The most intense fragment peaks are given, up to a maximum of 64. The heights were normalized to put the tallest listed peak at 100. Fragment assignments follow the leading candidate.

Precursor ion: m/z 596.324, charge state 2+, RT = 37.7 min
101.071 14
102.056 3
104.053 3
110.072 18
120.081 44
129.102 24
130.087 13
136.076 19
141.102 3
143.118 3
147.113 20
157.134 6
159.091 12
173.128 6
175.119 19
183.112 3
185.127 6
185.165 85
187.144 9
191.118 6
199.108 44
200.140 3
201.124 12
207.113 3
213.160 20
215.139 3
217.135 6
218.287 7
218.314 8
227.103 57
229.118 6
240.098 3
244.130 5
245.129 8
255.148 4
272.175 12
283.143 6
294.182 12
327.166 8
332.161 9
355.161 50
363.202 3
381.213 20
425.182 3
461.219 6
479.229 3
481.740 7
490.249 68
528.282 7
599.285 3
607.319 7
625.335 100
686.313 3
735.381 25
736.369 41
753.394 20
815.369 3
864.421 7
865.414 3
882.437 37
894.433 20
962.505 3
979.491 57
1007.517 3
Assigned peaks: Imm-Q at 101.071 | Imm-E at 102.056 | Imm-F at 120.081 | y1-H2O at 129.102 | y1-NH3 at 130.087 | y1 at 147.113 | a2 at 185.165 | internal-PE-CO at 199.108 | b2 at 213.160 | internal-PF-CO at 217.135 | internal-PE at 227.103 | internal-PF at 245.129 | y2 at 294.182 | internal-PFS at 332.161 | internal-PEQ at 355.161 | y3-H2O at 363.202 | y3 at 381.213 | internal-PFSF at 479.229 | y8-NH3++ at 481.740 | y8++ at 490.249 | y4 at 528.282 | internal-PEQPF at 599.285 | y5-H2O at 607.319 | y5 at 625.335 | internal-PEQPFS at 686.313 | y6-H2O at 735.381 | y6-NH3 at 736.369 | y6 at 753.394 | y7-H2O at 864.421 | y7-NH3 at 865.414 | y7 at 882.437 | y8 at 979.491
Top hit: LVPEQPFSFK, 99%
Theoretical neutral mass: 1190.6336 Da
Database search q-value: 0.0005
Order not shown by the fragments: L1-V2

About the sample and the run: The proteins had been digested by trypsin. Instrument used: Q Exactive.